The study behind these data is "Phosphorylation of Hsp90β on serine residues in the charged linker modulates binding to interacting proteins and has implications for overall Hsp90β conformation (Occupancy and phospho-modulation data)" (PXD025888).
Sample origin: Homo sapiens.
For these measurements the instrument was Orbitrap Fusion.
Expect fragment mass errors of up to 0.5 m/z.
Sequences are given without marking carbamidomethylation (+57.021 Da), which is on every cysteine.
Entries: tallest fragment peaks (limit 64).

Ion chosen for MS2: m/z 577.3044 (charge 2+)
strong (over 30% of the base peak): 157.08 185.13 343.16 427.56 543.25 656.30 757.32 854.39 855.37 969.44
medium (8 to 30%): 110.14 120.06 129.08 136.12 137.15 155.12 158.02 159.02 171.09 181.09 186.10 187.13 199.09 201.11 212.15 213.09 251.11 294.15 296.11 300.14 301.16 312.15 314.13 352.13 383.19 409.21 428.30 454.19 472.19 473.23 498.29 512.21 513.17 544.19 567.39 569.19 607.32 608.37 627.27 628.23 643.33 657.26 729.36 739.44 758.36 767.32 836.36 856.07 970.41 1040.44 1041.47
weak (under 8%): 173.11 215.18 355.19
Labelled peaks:
- y1, 155.12
- y2, 212.15
- y3, 343.16
- y4, 472.19
- y5, 543.25
- y6, 656.30
- y7, 757.32
- y8, 854.39
- y8(2+), 427.56
- y9, 969.44
- y10, 1040.44
- b2, 185.13
- b3, 300.14
- b5, 498.29
- y1-H2O, 137.15
- y4-H2O, 454.19
- a2, 157.08
- y4 isotope, 473.23
- y5 isotope, 544.19
- y6 isotope, 657.26
- y7 isotope, 758.36
- y8 isotope, 855.37
- y9 isotope, 970.41
- y10 isotope, 1041.47
Top hit: IADPTLAEMGK[Label:13C(6)15N(2)]
Chance of being right: 0.99
Competing matches: none close
Chemical formula: C43[13C]6H84N10[15N]2O17S | Measured neutral mass: 1152.594 Da | Stretches of unproven order: none